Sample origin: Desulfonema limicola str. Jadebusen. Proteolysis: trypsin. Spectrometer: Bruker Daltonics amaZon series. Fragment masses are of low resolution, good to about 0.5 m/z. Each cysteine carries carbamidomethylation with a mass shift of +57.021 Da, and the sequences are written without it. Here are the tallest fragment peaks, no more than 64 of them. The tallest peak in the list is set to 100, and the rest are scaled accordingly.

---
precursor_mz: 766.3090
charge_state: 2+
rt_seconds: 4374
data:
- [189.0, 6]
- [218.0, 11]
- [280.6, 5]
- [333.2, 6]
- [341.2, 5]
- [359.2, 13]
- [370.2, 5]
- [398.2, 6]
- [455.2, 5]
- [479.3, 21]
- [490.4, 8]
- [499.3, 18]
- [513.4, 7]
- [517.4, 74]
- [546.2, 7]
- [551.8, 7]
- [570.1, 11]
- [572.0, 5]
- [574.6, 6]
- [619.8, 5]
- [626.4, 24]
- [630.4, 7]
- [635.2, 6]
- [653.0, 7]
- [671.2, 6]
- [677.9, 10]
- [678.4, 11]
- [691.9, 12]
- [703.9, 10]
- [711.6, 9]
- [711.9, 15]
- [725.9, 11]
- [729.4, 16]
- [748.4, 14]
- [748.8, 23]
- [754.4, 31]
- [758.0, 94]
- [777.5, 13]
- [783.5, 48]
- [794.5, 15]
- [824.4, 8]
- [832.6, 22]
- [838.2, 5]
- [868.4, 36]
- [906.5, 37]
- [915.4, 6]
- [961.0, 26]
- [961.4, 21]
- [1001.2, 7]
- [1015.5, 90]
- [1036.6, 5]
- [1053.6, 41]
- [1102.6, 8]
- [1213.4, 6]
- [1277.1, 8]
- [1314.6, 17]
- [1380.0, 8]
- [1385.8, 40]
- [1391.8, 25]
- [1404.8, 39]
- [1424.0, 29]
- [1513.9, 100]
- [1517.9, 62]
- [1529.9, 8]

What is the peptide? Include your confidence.
KDDGTPYEFCTAQ
Estimated probability: 0.99

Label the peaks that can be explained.
341.2 b3-H2O, 359.2 b3, 398.2 b4-H2O, 479.3 y4, 499.3 b5-H2O, 517.4 b5, 626.4 y5, 777.5 b7, 906.5 b8, 1015.5 y8, 1036.6 b9-NH3, 1053.6 b9, 1314.6 b11, 1385.8 b12

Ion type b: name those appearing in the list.
b3, b5, b7, b8, b9, b11 and b12.